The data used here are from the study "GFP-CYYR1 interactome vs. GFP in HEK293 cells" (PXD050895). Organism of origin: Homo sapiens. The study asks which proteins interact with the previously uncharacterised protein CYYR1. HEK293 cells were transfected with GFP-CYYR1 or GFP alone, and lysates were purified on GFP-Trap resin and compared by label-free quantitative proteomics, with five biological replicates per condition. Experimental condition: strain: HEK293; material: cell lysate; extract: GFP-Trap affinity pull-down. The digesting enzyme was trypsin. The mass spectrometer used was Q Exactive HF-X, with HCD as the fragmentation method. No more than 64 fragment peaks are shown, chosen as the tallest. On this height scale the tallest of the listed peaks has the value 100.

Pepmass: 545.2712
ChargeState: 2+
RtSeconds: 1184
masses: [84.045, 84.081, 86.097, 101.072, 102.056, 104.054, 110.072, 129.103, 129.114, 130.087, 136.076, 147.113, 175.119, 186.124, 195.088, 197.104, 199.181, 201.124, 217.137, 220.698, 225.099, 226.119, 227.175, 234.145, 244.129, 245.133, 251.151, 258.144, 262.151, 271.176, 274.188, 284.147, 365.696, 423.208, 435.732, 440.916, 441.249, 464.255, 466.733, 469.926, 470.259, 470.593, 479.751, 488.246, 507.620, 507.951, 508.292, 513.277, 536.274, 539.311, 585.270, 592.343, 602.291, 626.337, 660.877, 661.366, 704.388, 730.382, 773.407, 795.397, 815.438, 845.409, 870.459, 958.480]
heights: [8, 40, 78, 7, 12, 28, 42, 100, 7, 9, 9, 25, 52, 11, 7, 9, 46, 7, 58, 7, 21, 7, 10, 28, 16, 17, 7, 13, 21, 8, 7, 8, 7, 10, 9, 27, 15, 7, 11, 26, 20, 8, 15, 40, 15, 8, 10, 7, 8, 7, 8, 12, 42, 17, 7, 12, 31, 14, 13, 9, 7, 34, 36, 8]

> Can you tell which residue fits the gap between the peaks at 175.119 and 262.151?
Spacing 87.032 -> serine (S), residue mass 87.032.

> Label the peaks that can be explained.
ion	m/z
y(1) +R	175.12
y(2) +S	262.15
y(6)	730.38
y(6)^2	365.70
y(7) +D	845.41
y(7)^2	423.21
y(8) +L	958.48
y(8)^2	479.75
b(2) +ML	245.13
b(4) +DK	488.25
b(5) +N	602.29
b(5)-NH3	585.27
a(2)	217.14
parent-H2O^2	536.27
E-H2O immonium	84.05
K-NH3 immonium	84.08
L/I immonium	86.10
E immonium	102.06
M immonium	104.05
R immonium	129.11

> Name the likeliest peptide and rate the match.
MLDKNPESR (confident, 99%)

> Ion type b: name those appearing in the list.
b2, b4 and b5.

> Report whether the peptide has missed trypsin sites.
The chain stayed uncut after K4, which makes 1.

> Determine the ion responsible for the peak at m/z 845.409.
The peak at m/z 845.409 is assigned to y(7), which represents the last 7 residues (DKNPESR), charge 1+.

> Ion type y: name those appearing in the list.
y1, y2, y6, y7 and y8.